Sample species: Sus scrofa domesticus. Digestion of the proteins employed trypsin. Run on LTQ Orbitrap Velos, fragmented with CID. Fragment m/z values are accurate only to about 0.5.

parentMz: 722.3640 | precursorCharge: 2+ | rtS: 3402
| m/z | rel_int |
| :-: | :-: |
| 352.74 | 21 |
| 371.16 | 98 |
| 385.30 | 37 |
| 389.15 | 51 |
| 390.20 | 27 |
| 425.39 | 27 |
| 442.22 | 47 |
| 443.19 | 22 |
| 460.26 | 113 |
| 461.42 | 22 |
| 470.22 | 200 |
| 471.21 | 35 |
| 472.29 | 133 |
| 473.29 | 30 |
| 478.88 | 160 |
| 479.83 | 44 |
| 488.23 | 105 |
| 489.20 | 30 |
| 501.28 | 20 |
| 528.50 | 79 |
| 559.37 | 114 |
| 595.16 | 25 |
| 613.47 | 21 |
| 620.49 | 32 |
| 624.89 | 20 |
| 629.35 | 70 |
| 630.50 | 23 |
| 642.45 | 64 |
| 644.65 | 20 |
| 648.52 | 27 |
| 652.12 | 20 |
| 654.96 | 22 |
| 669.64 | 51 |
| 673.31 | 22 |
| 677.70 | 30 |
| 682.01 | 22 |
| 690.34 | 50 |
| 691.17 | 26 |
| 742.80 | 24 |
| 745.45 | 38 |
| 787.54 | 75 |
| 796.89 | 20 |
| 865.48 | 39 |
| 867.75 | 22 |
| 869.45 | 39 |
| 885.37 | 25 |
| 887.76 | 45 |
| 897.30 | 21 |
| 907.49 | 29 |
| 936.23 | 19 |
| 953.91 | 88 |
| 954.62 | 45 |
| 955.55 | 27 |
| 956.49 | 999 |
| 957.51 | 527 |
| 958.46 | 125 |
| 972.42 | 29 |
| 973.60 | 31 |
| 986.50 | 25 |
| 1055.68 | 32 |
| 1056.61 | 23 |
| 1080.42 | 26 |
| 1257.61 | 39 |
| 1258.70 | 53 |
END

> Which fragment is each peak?
  385.30 y3 +PLR
  472.29 y4 +S
  559.37 y5 +S
  745.45 y6 +W
  956.49 y8 +PN
  478.88 y8²⁺
  1055.68 y9 +V
  1257.61 y11 +SD
  629.35 y11²⁺
  389.15 b4
  488.23 b5 +V
  885.37 b8 +PNW
  972.42 b9 +S
  371.16 b4-H2O
  470.22 b5-H2O
  460.26 a5
  473.29 y4 13C
  489.20 b5 13C
  957.51 y8 13C
  1056.61 y9 13C

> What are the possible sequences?
SVSDVPNWSSPLR
Conf.: secure

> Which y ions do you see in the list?
y3, y4, y5, y6, y8, y9 and y11.

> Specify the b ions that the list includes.
b4, b5, b8 and b9.

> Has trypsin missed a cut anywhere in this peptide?
No missed cleavages.